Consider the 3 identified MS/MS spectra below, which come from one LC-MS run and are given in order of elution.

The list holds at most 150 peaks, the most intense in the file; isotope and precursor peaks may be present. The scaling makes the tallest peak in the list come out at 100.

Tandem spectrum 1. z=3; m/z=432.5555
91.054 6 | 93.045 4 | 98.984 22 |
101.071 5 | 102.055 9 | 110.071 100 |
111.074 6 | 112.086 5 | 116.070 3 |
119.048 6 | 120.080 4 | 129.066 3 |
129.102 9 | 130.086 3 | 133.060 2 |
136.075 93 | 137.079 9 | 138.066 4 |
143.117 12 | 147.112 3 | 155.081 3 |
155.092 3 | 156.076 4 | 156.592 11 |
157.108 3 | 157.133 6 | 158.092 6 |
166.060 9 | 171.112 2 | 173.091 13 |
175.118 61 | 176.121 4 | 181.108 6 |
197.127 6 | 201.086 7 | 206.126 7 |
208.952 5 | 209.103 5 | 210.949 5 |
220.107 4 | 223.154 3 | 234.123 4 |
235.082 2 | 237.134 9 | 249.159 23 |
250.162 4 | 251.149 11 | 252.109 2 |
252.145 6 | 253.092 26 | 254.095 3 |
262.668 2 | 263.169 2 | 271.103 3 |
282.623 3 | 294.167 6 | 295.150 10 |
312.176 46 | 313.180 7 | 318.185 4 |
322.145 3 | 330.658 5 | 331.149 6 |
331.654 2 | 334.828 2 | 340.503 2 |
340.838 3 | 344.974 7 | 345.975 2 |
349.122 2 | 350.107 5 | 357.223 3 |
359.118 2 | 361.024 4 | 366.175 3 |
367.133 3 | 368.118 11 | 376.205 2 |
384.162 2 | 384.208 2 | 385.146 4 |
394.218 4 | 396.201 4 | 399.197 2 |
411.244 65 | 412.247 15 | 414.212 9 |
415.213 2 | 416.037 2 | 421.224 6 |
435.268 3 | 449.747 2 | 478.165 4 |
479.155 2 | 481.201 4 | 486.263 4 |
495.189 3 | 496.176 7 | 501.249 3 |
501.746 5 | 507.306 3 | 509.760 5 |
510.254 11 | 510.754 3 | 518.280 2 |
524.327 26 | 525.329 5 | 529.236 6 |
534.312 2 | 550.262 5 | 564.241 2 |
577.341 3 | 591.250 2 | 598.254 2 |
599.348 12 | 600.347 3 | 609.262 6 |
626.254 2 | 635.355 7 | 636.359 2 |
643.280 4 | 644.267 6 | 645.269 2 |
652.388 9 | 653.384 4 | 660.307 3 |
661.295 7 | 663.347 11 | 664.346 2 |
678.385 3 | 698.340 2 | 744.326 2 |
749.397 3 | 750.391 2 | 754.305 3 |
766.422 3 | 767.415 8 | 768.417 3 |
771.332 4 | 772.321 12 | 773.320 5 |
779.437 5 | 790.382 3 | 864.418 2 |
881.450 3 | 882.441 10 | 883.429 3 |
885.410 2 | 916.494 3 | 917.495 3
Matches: {"YLHDN(deam)QIVHR": 0.90, "YLHDNQ(deam)IVHR": 0.05}
The peaks do not settle the modification site.
Fragment matches, taking the likeliest candidate:
imm. Q	101.071
imm. H	110.071
imm. H isotope	111.074
imm. R-NH3	112.086
imm. Y	136.075
imm. Y isotope	137.079
y2++	156.592
y1-H2O	157.108
y1-NH3	158.092
y1	175.118
y1 isotope	176.121
y3++	206.126
LH-CO internal	223.154
VH internal	237.134
a2	249.159
a2 isotope	250.162
LH internal	251.149
HD internal	253.092
HD internal isotope	254.095
y4++	262.668
y2-H2O	294.167
y2-NH3	295.150
y2	312.176
y2 isotope	313.180
y5-NH3++	318.185
y8+++	340.503
y8+++ isotope	340.838
DN(deam)Q internal	359.118
LHD internal	366.175
HDN(deam) internal	368.118
y6++	384.208
y3-NH3	394.218
b3-H2O	396.201
y3	411.244
y3 isotope	412.247
b3	414.212
b3 isotope	415.213
LHDN(deam) internal	481.201
HDN(deam)Q internal	496.176
y8-H2O++	501.249
y4-NH3	507.306
y8++	510.254
y8++ isotope	510.754
y4	524.327
y4 isotope	525.329
b4	529.236
b5-H2O	626.254
y5-NH3	635.355
y5-NH3 isotope	636.359
b5	644.267
b5 isotope	645.269
y5	652.388
a6	744.326
y6-NH3	750.391
b6-H2O	754.305
y6	767.415
y6 isotope	768.417
b6	772.321
b6 isotope	773.320
y7	882.441
b7	885.410

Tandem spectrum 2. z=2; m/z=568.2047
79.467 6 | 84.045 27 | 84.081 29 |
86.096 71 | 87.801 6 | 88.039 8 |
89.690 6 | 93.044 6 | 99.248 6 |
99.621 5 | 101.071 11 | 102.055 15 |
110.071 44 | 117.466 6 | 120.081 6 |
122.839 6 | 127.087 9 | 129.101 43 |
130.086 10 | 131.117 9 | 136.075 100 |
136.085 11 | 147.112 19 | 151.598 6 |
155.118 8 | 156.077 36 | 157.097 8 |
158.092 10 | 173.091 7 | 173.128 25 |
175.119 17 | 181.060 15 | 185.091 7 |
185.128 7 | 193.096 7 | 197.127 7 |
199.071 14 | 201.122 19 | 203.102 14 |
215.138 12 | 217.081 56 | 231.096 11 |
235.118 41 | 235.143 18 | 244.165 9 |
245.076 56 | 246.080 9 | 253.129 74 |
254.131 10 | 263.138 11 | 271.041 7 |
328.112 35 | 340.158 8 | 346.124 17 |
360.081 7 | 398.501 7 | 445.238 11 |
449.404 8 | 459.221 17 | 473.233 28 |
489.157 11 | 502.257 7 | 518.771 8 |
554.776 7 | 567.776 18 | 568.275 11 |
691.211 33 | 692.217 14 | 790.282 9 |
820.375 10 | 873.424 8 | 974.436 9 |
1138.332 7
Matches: {"DETVSDC[+45.9877]SPH": 0.90}
Fragment matches:
imm. E-H2O	84.045
a1	88.039
imm. E	102.055
imm. H	110.071
y1	156.077
a2	217.081
y2-H2O	235.118
b2	245.076
b2 isotope	246.080
y2	253.129
y2 isotope	254.131
b3-H2O	328.112
y3	340.158
b3	346.124
y4	489.157
y6	691.211
y6 isotope	692.217
y7	790.282

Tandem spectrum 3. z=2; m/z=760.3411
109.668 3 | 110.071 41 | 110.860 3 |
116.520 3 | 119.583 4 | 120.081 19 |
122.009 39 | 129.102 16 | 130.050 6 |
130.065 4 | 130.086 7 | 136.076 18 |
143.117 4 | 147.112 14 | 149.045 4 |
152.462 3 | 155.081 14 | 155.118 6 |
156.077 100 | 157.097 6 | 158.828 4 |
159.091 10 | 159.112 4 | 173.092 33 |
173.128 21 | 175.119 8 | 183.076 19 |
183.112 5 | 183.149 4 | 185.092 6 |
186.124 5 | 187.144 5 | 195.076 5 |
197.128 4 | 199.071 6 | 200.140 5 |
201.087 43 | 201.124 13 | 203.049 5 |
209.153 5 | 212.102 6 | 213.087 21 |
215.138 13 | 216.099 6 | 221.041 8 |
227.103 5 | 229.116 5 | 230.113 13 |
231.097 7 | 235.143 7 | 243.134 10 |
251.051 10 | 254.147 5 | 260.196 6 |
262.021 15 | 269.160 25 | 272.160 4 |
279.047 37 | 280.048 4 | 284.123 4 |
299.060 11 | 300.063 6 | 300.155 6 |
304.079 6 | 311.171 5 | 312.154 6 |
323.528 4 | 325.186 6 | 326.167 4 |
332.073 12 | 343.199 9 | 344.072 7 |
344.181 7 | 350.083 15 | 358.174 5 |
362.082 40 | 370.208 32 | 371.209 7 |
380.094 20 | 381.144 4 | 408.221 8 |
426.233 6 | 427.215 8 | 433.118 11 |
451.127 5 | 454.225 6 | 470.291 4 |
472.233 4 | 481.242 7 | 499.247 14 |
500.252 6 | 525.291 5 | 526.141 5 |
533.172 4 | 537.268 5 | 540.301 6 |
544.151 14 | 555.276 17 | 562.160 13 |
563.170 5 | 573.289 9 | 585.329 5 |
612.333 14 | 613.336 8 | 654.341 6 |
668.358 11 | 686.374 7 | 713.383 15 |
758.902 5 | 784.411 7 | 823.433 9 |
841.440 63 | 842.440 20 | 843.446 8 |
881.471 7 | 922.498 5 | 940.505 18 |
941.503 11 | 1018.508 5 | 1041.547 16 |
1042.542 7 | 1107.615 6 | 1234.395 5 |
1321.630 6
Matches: {"EAC[+45.9877]ETVGATLETLH": 0.90}
Fragment matches:
imm. H	110.071
VG-CO internal	129.102
y1	156.077
VG internal	157.097
a2	173.092
TV-CO internal	173.128
b2-H2O	183.076
TV-H2O internal	183.112
TL-CO internal	187.144
TL-H2O internal	197.128
b2	201.087
TV internal	201.124
GAT-H2O internal	212.102
ET-H2O internal	213.087
TL internal	215.138
AC[+45.9877] internal	221.041
GAT internal	230.113
ET internal	231.097
LE internal	243.134
C[+45.9877]E-CO internal	251.051
y2	269.160
C[+45.9877]E internal	279.047
C[+45.9877]E internal isotope	280.048
TLE-H2O internal	326.167
b3-H2O	332.073
GATL internal	343.199
TLE internal	344.181
b3	350.083
C[+45.9877]ET-H2O internal	362.082
y3	370.208
y3 isotope	371.209
C[+45.9877]ET internal	380.094
y4-H2O	481.242
y4	499.247
y4 isotope	500.252
b5-H2O	562.160
y5	612.333
y5 isotope	613.336
y6	713.383
y7	784.411
y8-H2O	823.433
y8	841.440
y8 isotope	842.440
y8 2nd isotope	843.446
y9-H2O	922.498
y9	940.505
y9 isotope	941.503
y10	1041.547
y10 isotope	1042.542

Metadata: The sample analysed here came from Canis lupus familiaris. The sample: strain: MDCK; material: cells; genotype: FLAG-tagged ASK1 stable expression with tetracycline-inducible Scrib shRNA; extract: biotin switch, anti-FLAG immunoprecipitation of ASK1, trypsin digest. The digestion used trypsin. Data acquired on Q Exactive.